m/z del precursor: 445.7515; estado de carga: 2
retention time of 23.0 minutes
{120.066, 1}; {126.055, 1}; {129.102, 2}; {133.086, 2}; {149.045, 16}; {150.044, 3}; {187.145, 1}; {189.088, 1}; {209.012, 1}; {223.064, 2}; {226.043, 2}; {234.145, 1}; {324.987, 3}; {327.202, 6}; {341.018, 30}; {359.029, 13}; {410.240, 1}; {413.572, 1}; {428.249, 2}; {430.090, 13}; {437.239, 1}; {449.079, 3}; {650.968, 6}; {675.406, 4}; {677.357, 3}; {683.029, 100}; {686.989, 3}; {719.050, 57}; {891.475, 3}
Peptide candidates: {"NTTAVGISK": "probable, 90%"}
Modifications: none
Formula: C37H67N11O14
Error: +1.7 ppm
Backbone bonds with an ion: 2 of 8
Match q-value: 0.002
Organism: Homo sapiens
Explained peaks:
{120.066, 1} = unassigned; {126.055, 1} = unassigned; {129.102, 2} = y1-H2O; {133.086, 2} = unassigned; {149.045, 16} = unassigned; {150.044, 3} = unassigned; {187.145, 1} = unassigned; {189.088, 1} = unassigned; {209.012, 1} = unassigned; {223.064, 2} = unassigned; {226.043, 2} = unassigned; {234.145, 1} = y2; {324.987, 3} = unassigned; {327.202, 6} = unassigned; {341.018, 30} = unassigned; {359.029, 13} = unassigned; {410.240, 1} = unassigned; {413.572, 1} = unassigned; {428.249, 2} = unassigned; {430.090, 13} = unassigned; {437.239, 1} = precursor-NH3(2+); {449.079, 3} = unassigned; {650.968, 6} = unassigned; {675.406, 4} = y7; {677.357, 3} = unassigned; {683.029, 100} = unassigned; {686.989, 3} = unassigned; {719.050, 57} = unassigned; {891.475, 3} = unassigned

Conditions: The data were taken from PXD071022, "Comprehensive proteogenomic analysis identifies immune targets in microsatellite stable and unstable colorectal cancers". The sample was sourced from Homo sapiens. Sample preparation did not include digestion with a protease. The instrument was Orbitrap Ascend.